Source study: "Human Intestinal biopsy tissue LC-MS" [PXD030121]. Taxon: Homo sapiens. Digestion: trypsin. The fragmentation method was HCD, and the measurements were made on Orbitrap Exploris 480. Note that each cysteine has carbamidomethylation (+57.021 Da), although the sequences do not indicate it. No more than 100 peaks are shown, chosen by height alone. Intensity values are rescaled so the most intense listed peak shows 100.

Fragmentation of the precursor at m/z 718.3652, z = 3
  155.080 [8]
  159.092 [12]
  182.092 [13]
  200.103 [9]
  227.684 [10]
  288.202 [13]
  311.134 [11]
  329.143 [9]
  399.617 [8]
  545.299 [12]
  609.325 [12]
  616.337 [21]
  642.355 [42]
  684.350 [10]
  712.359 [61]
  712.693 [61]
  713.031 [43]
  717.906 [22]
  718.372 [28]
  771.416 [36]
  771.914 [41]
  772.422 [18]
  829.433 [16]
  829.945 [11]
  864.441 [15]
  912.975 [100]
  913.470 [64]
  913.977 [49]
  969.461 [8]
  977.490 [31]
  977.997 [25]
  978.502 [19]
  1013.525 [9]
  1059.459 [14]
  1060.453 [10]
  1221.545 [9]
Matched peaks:
y2 +LR: 288.20
y4 +QE: 545.30
y5 +A: 616.34
y12²⁺: 771.42
y14²⁺ +AD: 864.44
y15²⁺ +P: 912.98
y16²⁺ +E: 977.49
b2 +QA: 200.10
b3 +E: 329.14
b2-H2O: 182.09
b3-H2O: 311.13
b11-NH3: 1221.55
parent-H2O³⁺: 712.36
immonium W: 159.09
parent-H2O³⁺ isotope: 712.69
parent-H2O³⁺ 2nd isotope: 713.03
y12²⁺ isotope: 771.91
y12²⁺ 2nd isotope: 772.42
y15²⁺ isotope: 913.47
y15²⁺ 2nd isotope: 913.98
y16²⁺ isotope: 978.00
y16²⁺ 2nd isotope: 978.50
Putative IDs:
1) QAEPADMRPEIWIAQELR 0.90
PTMs: none; Explained intensity: 76%; Bond coverage: 7 of 17; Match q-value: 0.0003; Neutral mass: 2152.074 Da; Order taken from the database: Q1-A2, A5-D6, M7-I13, Q15-E16, L17-R18